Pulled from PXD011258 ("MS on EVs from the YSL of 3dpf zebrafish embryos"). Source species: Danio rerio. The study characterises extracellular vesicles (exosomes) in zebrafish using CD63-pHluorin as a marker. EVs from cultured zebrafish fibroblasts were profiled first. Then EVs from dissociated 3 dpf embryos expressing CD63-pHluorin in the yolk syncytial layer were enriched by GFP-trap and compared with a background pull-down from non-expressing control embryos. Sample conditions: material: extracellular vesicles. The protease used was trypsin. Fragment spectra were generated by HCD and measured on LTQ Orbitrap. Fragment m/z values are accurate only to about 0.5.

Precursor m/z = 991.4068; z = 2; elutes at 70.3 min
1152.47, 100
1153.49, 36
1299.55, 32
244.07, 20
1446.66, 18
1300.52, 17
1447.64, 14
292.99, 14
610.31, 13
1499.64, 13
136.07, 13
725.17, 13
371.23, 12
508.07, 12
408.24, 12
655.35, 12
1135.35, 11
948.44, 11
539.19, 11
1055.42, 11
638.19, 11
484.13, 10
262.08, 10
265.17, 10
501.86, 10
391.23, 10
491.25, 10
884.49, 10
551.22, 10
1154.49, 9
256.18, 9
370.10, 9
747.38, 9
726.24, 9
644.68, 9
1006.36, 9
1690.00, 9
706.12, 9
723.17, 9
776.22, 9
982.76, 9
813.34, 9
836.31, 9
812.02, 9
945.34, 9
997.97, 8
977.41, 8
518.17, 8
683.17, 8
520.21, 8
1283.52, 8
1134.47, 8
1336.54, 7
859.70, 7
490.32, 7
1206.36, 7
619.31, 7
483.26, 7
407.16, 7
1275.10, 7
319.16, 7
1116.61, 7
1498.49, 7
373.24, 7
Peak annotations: 262.08 [y2], 539.19 [y4], 610.31 [y5], 725.17 [y6], 1055.42 [y9], 1152.47 [y10], 1299.55 [y11], 1446.66 [y12], 292.99 [b2], 683.17 [b6], 244.07 [y2-H2O], 407.16 [y3-H2O], 1134.47 [y10-H2O], 1135.35 [y10-NH3], 1499.64 [y13-H2O], 518.17 [b5-H2O], 813.34 [b7-NH3], 265.17 [a2], 655.35 [a6], 408.24 [b3 or y3-NH3], 836.31 [y7-H2O or y15-H2O(2+)], 1153.49 [y10+i], 1300.52 [y11+i], 1447.64 [y12+i]
Assignment: YEDGAFFPNSEDANYDK, probability 99%
Molecular formula: C88H116N20O33; Calculated monoisotopic mass: 1980.8014 Da; Precursor error: -1.2 ppm; Explained intensity: 54%; Backbone bonds with an ion: 9 of 16; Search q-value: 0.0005; Neutral mass: 1980.799 Da